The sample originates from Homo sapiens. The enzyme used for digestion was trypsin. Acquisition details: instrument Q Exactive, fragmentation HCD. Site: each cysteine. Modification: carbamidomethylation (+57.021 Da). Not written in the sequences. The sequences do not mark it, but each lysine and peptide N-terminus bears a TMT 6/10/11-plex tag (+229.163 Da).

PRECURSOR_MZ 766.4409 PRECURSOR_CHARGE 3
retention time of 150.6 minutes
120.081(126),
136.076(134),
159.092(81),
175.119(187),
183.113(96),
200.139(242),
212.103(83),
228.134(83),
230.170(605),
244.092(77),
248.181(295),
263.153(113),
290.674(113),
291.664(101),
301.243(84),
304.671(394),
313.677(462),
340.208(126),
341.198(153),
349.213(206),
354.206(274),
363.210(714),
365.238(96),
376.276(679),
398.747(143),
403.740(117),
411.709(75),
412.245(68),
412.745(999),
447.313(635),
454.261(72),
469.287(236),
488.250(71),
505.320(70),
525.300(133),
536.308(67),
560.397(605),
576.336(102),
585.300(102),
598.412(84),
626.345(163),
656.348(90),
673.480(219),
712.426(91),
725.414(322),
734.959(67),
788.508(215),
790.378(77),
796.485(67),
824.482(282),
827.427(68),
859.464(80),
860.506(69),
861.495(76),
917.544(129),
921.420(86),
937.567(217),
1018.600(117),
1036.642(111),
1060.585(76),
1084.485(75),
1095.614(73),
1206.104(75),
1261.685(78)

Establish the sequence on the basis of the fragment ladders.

Precursor (3+) at m/z 766.4409: neutral mass 2296.301 Da.

Start at 19.018 (water plus a proton) and follow the y series from the C-terminus:
y1 376.276: +357.258 = K(+229.16)
y2 447.313: +71.037 = A
y3 560.397: +113.084 = L/I
y4 673.480: +113.083 = L/I
y5 788.508: +115.028 = D
y6 917.544: +129.036 = E
y7 1018.600: +101.056 = T
y9 1261.685: +243.085 = a gap, perhaps D + Q, or E + N, or G + W
Last y ion to whole peptide (MH+): 1035.62 = a stretch of undetermined residues

The b-ion series, read from the N-terminus, with a start of 1.007 (one proton):
b ion 525.300: +524.293 = a stretch of undetermined residues
b ion 626.345: +101.045 = T
b ion 725.414: +99.069 = V
b ion 824.482: +99.068 = V
b ion 937.567: +113.085 = L/I
b ion 1036.642: +99.075 = V

So far the sequence reads [524.293]TVVLV[243.085]TEDLLAK, with masses in place of the unread parts. L stands for leucine or isoleucine, which have the same mass.

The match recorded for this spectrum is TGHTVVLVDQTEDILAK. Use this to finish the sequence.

The gap of 524.293 is (+229.16)-TGH, calculated 524.291.
The gap of 243.085 is DQ, calculated 243.086.
Peptide mass: 2296.304 Da (calculated).

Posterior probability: 99%
Peak labels: y1 = 376.276, y2 = 447.313, y3 = 560.397, y4 = 673.480, y5 = 788.508, y6 = 917.544, y7 = 1018.600, y9 = 1261.685, b3 = 525.300, b3(2+) = 263.153, b4 = 626.345, b4(2+) = 313.677, b5 = 725.414, b5(2+) = 363.210, b6 = 824.482, b6(2+) = 412.745, b7 = 937.567, b7(2+) = 469.287, b8 = 1036.642, b9(2+) = 576.336, b4-H2O(2+) = 304.671, b5-H2O(2+) = 354.206, b6-H2O(2+) = 403.740, a6 = 796.485, int. DQ = 244.092, whole tag = 230.170